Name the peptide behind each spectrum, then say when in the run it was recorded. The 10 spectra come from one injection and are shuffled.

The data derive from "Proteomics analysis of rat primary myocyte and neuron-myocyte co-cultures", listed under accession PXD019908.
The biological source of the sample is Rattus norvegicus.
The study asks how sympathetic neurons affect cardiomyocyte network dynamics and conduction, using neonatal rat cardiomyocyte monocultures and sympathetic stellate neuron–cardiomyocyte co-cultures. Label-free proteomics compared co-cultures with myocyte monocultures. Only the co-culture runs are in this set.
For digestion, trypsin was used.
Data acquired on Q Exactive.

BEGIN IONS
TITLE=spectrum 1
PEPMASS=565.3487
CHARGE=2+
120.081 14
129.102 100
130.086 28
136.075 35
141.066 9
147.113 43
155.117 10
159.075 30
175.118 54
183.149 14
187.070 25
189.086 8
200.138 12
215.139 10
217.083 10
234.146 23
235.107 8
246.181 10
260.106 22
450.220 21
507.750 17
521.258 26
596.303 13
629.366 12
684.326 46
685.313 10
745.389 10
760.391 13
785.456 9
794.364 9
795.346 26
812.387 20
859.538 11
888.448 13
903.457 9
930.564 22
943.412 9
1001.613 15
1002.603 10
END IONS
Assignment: KAASALKDVVK - 0.99
Peak identities:
| m/z | ion |
|---|---|
| 129.10 | y1-H2O |
| 130.09 | y1-NH3 |
| 147.11 | y1 |
| 200.14 | b2 |
| 246.18 | y2 |
| 785.46 | b8 |
| 859.54 | y8 |
| 930.56 | y9 |
| 1001.61 | y10 |
tR = 39.4 min

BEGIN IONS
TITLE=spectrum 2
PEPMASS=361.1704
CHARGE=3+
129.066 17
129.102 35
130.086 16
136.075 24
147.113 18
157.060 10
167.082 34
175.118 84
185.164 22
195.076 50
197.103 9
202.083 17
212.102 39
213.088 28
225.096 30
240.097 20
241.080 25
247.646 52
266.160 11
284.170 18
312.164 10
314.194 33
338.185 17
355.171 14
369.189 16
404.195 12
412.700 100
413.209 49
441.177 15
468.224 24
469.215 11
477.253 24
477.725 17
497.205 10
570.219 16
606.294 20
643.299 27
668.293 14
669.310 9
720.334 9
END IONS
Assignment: QESNEYRR - 0.99
Peak identities:
| m/z | ion |
|---|---|
| 136.08 | imm Y |
| 175.12 | y1 |
| 202.08 | internal SN |
| 240.10 | b2-H2O |
| 241.08 | b2-NH3 |
| 247.65 | y3 2+ |
| 312.16 | y4 2+ |
| 314.19 | y2-NH3 |
| 355.17 | precursor-H2O 3+ |
| 369.19 | y5 2+ |
| 404.20 | y6-NH3 2+ |
| 412.70 | y6 2+ |
| 441.18 | b4-H2O |
| 468.22 | y7-H2O 2+ |
| 477.25 | y3-NH3 |
| 570.22 | b5-H2O |
| 606.29 | y4-NH3 |
| 720.33 | y5-NH3 |
tR = 19.6 min

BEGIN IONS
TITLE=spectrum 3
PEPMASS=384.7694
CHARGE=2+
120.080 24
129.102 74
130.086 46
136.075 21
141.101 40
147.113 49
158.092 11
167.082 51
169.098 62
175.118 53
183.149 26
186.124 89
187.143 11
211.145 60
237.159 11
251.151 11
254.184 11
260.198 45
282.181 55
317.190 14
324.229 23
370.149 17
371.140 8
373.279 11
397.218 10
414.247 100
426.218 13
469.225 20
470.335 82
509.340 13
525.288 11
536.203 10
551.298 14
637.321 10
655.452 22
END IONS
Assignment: IPKGILK - 0.90
Peak identities:
| m/z | ion |
|---|---|
| 129.10 | y1-H2O |
| 130.09 | y1-NH3 |
| 147.11 | y1 |
| 183.15 | a2 |
| 211.15 | b2 |
| 260.20 | y2 |
| 373.28 | y3 |
| 509.34 | b5 |
| 655.45 | y6 |
tR = 45.2 min

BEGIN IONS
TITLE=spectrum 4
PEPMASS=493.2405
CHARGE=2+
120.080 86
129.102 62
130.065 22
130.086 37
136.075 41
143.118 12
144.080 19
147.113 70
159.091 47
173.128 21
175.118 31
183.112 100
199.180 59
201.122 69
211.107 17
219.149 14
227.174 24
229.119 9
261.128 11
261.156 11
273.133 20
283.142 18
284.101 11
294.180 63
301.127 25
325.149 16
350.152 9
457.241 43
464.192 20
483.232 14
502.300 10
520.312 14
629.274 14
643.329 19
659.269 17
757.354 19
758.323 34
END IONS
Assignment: EVNWYFK - 0.99
Peak identities:
| m/z | ion |
|---|---|
| 120.08 | imm F |
| 129.10 | y1-H2O |
| 130.09 | y1-NH3 |
| 136.08 | imm Y |
| 147.11 | y1 |
| 159.09 | imm W |
| 201.12 | a2 |
| 211.11 | b2-H2O |
| 229.12 | b2 |
| 273.13 | internal NW-CO |
| 294.18 | y2 |
| 301.13 | internal NW |
| 325.15 | b3-H2O |
| 350.15 | internal WY |
| 457.24 | y3 |
| 464.19 | internal NWY |
| 643.33 | y4 |
| 757.35 | y5 |
tR = 76.9 min

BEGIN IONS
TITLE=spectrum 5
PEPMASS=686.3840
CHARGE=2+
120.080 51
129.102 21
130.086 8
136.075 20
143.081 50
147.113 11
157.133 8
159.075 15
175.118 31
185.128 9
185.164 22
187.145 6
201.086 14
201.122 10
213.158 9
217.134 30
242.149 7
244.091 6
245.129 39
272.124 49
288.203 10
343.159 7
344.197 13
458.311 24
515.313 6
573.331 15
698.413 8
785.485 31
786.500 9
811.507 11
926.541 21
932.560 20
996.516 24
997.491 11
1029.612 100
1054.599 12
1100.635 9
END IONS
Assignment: AAEAPFVIDAVIR - 0.99
Peak identities:
| m/z | ion |
|---|---|
| 120.08 | imm F |
| 143.08 | b2 |
| 175.12 | y1 |
| 185.16 | internal VI-CO |
| 201.09 | internal AE |
| 213.16 | internal VI |
| 217.13 | internal PF-CO |
| 245.13 | internal PF |
| 272.12 | b3 |
| 288.20 | y2 |
| 343.16 | b4 |
| 344.20 | internal PFV |
| 458.31 | y4 |
| 515.31 | y9 2+ |
| 573.33 | y5 |
| 785.49 | y7 |
| 932.56 | y8 |
| 1029.61 | y9 |
| 1100.64 | y10 |
tR = 98.3 min

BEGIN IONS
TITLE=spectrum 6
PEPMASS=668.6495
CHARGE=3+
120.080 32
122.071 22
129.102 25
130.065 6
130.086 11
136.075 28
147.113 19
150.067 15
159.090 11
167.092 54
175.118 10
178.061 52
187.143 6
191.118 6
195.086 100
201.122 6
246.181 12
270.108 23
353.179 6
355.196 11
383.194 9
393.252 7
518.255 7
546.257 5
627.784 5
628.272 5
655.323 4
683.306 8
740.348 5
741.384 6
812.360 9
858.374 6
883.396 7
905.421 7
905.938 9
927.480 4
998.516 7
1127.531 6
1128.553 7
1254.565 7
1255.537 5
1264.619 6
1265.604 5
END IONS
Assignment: GHPGDIYHEAWANYFVK - 0.99
Peak identities:
| m/z | ion |
|---|---|
| 120.08 | imm F |
| 129.10 | y1-H2O |
| 130.09 | y1-NH3 |
| 136.08 | imm Y |
| 147.11 | y1 |
| 159.09 | imm W |
| 167.09 | a2 |
| 195.09 | b2 |
| 246.18 | y2 |
| 270.11 | internal PGD |
| 383.19 | internal PGDI |
| 393.25 | y3 |
| 546.26 | internal PGDIY |
| 740.35 | b7 |
| 741.38 | y6 |
| 905.42 | y15 2+ |
| 927.48 | y7 |
| 998.52 | y8 |
| 1127.53 | y9 |
| 1264.62 | y10 |
tR = 84.7 min

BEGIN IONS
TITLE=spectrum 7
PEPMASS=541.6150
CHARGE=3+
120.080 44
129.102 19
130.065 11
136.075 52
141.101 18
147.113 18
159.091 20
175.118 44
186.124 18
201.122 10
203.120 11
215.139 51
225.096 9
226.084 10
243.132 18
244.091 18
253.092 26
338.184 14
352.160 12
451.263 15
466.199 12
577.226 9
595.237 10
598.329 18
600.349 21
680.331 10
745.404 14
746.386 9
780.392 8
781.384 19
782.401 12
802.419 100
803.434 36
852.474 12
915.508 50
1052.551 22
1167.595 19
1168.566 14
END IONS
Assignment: IENVDHLGFFIYR - 0.99
Peak identities:
| m/z | ion |
|---|---|
| 120.08 | imm F |
| 136.08 | imm Y |
| 175.12 | y1 |
| 215.14 | a2 |
| 225.10 | internal DH-CO |
| 243.13 | b2 |
| 244.09 | internal EN |
| 253.09 | internal DH |
| 338.18 | y2 |
| 352.16 | internal VDH |
| 451.26 | y3 |
| 466.20 | internal NVDH |
| 598.33 | y4 |
| 745.40 | y5 |
| 746.39 | y12-H2O 2+ |
| 802.42 | y6 |
| 915.51 | y7 |
| 1052.55 | y8 |
| 1167.60 | y9 |
tR = 93.4 min

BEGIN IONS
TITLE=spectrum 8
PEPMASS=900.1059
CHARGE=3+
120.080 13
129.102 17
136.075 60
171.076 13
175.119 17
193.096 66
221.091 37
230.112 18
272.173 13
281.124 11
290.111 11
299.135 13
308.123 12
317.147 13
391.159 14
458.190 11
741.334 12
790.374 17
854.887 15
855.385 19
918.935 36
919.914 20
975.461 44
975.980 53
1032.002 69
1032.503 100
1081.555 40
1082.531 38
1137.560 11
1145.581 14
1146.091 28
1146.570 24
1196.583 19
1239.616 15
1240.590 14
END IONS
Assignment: GYSTQVLLQEVYQSPC(cam)TMGQRPR - 0.99
Peak identities:
| m/z | ion |
|---|---|
| 136.08 | imm Y |
| 175.12 | y1 |
| 193.10 | a2 |
| 221.09 | b2 |
| 230.11 | internal TQ |
| 272.17 | y2 |
| 290.11 | b3-H2O |
| 299.14 | internal STQ-H2O |
| 308.12 | b3 |
| 317.15 | internal STQ |
| 391.16 | b4-H2O |
| 790.37 | y13 2+ |
| 854.89 | y14 2+ |
| 855.39 | y14 2+ 13C |
| 918.94 | y15 2+ |
| 975.46 | y16 2+ |
| 1032.00 | y17 2+ |
| 1032.50 | y17 2+ 13C |
| 1081.56 | y18 2+ |
| 1145.58 | y19 2+ |
| 1146.09 | y19 2+ 13C |
| 1239.62 | y21 2+ |
tR = 88.6 min

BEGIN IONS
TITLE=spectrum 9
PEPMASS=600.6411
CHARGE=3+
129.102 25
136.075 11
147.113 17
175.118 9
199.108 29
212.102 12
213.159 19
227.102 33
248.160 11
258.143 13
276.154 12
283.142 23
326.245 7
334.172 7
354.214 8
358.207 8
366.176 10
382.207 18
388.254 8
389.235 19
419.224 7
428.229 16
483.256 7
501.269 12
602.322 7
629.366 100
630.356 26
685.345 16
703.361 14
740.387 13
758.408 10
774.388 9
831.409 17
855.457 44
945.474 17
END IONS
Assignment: KTEAATTAGNPEPNAVTK - 0.99
Peak identities:
| m/z | ion |
|---|---|
| 129.10 | y1-H2O |
| 147.11 | y1 |
| 199.11 | internal PE-CO |
| 212.10 | internal NP |
| 227.10 | internal PE |
| 248.16 | y2 |
| 258.14 | y5-NH3 2+ |
| 283.14 | internal PNA |
| 382.21 | internal PNAV |
| 419.22 | y8-H2O 2+ |
| 428.23 | y8 2+ |
| 483.26 | b5-H2O |
| 501.27 | b5 |
| 602.32 | b6 |
| 629.37 | y6 |
| 685.35 | b7-H2O |
| 703.36 | b7 |
| 740.39 | y7-H2O |
| 758.41 | y7 |
| 774.39 | b8 |
| 831.41 | b9 |
| 855.46 | y8 |
| 945.47 | b10 |
tR = 36.7 min

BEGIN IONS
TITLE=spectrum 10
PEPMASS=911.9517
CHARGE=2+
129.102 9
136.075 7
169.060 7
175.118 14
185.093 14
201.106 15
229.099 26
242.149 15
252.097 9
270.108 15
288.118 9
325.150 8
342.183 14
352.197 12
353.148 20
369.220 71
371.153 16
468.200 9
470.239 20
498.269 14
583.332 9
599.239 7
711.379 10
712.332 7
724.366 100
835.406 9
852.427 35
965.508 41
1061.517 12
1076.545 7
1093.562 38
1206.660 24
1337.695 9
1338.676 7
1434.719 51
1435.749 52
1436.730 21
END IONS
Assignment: EGTTPMLQLQPEEPPR - 0.99
Peak identities:
| m/z | ion |
|---|---|
| 169.06 | b2-H2O |
| 175.12 | y1 |
| 201.11 | internal PM-CO |
| 229.10 | internal PM |
| 242.15 | internal LQ |
| 270.11 | b3-H2O |
| 288.12 | b3 |
| 342.18 | internal PML |
| 352.20 | y3-NH3 |
| 369.22 | y3 |
| 371.15 | b4-H2O |
| 468.20 | b5-H2O |
| 498.27 | y4 |
| 583.33 | internal PMLQL |
| 599.24 | b6-H2O |
| 712.33 | b7-H2O |
| 724.37 | y6 |
| 835.41 | y7-NH3 |
| 852.43 | y7 |
| 965.51 | y8 |
| 1076.55 | y9-NH3 |
| 1093.56 | y9 |
| 1206.66 | y10 |
| 1337.70 | y11 |
| 1434.72 | y12 |
tR = 76.1 min